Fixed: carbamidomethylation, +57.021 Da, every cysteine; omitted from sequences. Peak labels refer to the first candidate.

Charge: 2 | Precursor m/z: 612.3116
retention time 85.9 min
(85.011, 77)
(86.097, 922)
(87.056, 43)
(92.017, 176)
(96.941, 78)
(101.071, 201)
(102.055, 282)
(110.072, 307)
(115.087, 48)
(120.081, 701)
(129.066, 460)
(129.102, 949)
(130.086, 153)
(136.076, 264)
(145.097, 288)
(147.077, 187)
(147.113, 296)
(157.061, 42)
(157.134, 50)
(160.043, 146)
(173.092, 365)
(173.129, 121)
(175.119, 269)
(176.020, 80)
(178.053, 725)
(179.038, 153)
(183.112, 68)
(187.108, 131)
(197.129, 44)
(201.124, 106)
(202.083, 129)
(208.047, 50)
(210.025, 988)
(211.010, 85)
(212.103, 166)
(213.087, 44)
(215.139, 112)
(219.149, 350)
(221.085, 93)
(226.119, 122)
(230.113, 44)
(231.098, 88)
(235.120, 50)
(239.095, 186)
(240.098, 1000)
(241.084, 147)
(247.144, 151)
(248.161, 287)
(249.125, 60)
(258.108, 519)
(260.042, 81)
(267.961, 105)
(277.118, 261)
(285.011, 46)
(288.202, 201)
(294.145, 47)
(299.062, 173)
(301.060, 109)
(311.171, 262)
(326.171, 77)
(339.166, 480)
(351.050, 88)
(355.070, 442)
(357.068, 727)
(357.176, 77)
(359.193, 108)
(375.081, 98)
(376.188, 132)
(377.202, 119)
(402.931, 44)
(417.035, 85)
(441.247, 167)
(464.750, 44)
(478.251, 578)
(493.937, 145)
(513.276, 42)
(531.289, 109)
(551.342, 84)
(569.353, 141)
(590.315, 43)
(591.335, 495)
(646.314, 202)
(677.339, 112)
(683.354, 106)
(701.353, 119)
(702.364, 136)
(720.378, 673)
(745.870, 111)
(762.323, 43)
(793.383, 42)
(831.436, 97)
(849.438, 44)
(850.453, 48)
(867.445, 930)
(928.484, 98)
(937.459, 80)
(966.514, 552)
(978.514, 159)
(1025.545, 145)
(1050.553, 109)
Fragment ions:
mz,ion
147.11,y1 +K
248.16,y2 +T
377.20,y3 +E
478.25,y4 +T
591.34,y5 +I
720.38,y6 +E
867.45,y7 +F
966.51,y8 +V
258.11,b2 +EQ
357.18,b3 +V
129.10,y1-H2O
130.09,y1-NH3
359.19,y3-H2O
702.36,y6-H2O
849.44,y7-H2O
240.10,b2-H2O
241.08,b2-NH3
339.17,b3-H2O
102.06,a1
230.11,a2
376.19,internal-VFE
86.10,imm L/I
101.07,imm Q
120.08,imm F
Best hit: EQVFEITETK - 99%
Calculated monoisotopic mass: 1222.6081 Da; Mass error: +0.4 ppm; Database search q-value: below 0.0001; From protein: Titin (sls, Q9I7U4); Location: 13023-13032; Organism: Drosophila melanogaster; Neutral mass: 1222.609 Da; Order not shown by the fragments: E1-Q2

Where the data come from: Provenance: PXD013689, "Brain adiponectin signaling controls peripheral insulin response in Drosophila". The analysed material came from Drosophila melanogaster. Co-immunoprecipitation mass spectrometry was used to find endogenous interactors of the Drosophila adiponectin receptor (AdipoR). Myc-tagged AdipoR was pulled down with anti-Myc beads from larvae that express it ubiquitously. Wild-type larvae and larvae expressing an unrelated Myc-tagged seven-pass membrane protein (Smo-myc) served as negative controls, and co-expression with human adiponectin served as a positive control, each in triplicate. Anti-Myc µMACS immunoprecipitation from whole larval lysate, SDS elution, trypsin digestion, nanoLC-MS/MS on EASY-nLC 1000 with Q Exactive Plus; Mascot/Proline identification, spectral-count quantification with an edgeR negative-binomial test. Recorded for this sample: material: whole larvae lysate; extract: anti-Myc immunoprecipitation. Enzyme used for proteolysis: trypsin.